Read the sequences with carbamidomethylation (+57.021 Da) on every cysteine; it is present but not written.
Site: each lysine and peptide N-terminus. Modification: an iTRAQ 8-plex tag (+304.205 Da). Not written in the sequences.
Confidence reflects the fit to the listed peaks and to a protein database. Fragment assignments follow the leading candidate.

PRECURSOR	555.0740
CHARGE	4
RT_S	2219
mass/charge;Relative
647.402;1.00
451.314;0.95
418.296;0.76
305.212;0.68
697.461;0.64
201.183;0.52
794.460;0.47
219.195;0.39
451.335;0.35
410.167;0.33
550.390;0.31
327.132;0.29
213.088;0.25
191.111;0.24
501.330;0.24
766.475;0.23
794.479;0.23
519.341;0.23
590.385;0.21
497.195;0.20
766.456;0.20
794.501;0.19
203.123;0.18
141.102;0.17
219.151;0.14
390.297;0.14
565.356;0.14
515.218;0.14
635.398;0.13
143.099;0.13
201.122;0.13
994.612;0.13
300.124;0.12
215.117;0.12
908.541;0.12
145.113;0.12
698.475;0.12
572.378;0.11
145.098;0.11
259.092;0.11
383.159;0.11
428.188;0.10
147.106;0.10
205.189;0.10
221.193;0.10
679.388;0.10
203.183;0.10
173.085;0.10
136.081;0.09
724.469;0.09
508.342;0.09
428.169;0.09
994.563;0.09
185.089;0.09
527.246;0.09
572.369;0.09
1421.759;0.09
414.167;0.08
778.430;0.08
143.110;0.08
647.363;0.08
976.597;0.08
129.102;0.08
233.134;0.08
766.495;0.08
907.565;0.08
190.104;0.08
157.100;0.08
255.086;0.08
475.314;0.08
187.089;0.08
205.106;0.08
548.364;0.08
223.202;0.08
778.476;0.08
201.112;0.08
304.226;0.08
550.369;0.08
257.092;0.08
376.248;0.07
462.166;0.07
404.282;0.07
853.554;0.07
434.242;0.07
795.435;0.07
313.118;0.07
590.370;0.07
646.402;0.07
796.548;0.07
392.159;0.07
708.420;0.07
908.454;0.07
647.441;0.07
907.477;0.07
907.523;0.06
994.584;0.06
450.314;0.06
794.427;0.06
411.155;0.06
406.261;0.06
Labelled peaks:
* 451.314 = y1
* 550.390 = y2
* 697.461 = y3
* 418.296 = b1
* 519.341 = b2
* 590.385 = b3
* 647.402 = b4
* 794.479 = b5
* 907.565 = b6
* 994.584 = b7
* 1421.759 = b11
* 647.363 = y9-NH3²⁺
* 501.330 = b2-H2O
* 572.369 = b3-H2O
* 390.297 = a1
* 766.475 = a5
* 327.132 = int. PDN
* 527.246 = int. PDNTV
* 305.212 = intact tag
ID: ITAGFISPDNTVFVK, probability 99%
Mods: only the fixed ones
Theoretical neutral mass: 2216.2666 Da
Share of listed intensity explained: 40%
Bonds covered: 11 of 14
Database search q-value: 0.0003
Measured neutral mass: 2216.267 Da
Residues the ladder does not order: P8-T11

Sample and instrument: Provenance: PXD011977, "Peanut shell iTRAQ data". The sample was taken from Arachis hypogaea. Cleavage enzyme: trypsin. For these measurements the instrument was TripleTOF 5600.